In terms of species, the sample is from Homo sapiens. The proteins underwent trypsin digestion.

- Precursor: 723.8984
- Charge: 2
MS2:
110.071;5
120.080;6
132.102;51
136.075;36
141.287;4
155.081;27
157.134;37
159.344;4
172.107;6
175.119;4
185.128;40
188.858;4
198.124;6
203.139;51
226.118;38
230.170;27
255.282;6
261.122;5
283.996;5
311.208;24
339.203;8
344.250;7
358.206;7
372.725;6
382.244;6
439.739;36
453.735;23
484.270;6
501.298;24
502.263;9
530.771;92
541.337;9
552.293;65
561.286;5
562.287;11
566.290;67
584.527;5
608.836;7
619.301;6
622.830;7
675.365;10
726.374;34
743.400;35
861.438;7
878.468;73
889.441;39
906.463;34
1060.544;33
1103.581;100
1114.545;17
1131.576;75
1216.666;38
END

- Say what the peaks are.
  y1 +I = 132.102, y2 +A = 203.139, y6 = 541.337, b2 +[TMT6plex]-RD = 501.298, b4 +QN = 743.400, b5 +Y = 906.463, b5^2 = 453.735, b6^2 +P = 502.263, b7 +G = 1060.544, b7^2 = 530.771, b8 +A = 1131.576, b8^2 = 566.290, b9^2 +I = 622.830, y2-18 = 185.128, b2-17 = 484.270, b4-17 = 726.374, b5-17 = 889.441, b8-17 = 1114.545, a5 = 878.468, a8 = 1103.581, int PG = 155.081, int PGA = 226.118, int YP = 261.122, int PGAI = 339.203, imm(Y) = 136.075, intact tag = 230.170

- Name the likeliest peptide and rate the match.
  [TMT6plex]-RDQNYPGAIAI
How sure: very strong

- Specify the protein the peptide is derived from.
  Protease 1 (P15636, Achromobacter lyticus), residues 342 to 352.

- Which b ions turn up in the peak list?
  b2, b4, b5, b6, b7, b8 and b9.

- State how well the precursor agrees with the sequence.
  The m/z calculates to 723.8988, so the error is -0.5 ppm.

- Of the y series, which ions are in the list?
  y1, y2 and y6.